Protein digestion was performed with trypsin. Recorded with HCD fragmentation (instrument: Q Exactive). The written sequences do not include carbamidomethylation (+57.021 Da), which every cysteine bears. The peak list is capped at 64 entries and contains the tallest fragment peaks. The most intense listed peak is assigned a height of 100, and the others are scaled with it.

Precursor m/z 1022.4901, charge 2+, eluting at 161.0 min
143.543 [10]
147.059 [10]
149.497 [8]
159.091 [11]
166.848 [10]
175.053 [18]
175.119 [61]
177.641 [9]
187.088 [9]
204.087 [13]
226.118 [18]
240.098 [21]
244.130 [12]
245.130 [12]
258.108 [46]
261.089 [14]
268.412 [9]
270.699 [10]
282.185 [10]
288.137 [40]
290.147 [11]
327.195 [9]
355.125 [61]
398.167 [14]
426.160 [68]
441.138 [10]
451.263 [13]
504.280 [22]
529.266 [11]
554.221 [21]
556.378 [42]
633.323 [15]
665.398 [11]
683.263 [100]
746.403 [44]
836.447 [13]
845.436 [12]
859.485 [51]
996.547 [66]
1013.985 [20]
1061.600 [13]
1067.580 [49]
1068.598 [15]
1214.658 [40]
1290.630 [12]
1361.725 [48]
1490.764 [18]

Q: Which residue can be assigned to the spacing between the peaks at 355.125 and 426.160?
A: The gap is 71.035, which matches alanine (A), residue mass 71.037.

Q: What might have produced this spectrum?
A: (-17.03)-QQDAQEFFAHLLETIDR (0.99)

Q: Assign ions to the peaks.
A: 175.119: y(1)+ | 240.098: b(2)+ | 258.108: QE internal | 290.147: y(2)+ | 355.125: b(3)+ | 398.167: a(4)+ | 426.160: b(4)+ | 504.280: y(4)+ | 554.221: b(5)+ | 633.323: y(5)+ | 683.263: b(6)+ | 746.403: y(6)+ | 845.436: y(14)++ | 859.485: y(7)+ | 996.547: y(8)+ | 1013.985: parent-NH3++ | 1067.580: y(9)+ | 1214.658: y(10)+ | 1361.725: y(11)+ | 1490.764: y(12)+